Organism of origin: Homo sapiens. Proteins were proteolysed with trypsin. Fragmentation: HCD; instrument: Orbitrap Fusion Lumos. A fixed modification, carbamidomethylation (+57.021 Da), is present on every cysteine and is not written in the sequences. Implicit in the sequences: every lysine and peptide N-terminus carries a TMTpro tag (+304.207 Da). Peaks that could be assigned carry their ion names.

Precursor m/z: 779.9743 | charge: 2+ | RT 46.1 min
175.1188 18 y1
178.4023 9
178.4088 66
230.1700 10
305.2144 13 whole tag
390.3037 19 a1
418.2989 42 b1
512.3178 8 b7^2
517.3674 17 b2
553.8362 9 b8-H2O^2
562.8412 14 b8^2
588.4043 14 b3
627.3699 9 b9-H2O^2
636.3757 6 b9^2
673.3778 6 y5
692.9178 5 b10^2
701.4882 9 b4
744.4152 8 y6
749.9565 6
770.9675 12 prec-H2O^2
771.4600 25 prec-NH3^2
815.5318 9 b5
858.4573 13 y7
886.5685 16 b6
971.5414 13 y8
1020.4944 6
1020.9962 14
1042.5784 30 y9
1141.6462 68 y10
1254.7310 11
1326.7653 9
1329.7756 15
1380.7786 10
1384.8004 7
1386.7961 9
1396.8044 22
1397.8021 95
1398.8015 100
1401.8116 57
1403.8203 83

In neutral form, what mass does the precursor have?
With 1.00728 as the proton mass, (m/z − 1.00728) × 2 = 1557.934 Da.

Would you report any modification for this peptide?
No.

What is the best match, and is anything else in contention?
* IVALNAHTFLR | very high, 99%

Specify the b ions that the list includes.
b1, b2, b3, b4, b5, b6, b7, b8, b9 and b10.

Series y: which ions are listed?
y1, y5, y6, y7, y8, y9 and y10.

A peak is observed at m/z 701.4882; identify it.
m/z 701.4882 is due to b4, that is, the first 4 residues (IVAL), charge 1+.

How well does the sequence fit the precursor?
Using the theoretical m/z of 779.9731, one obtains an error of +1.6 ppm.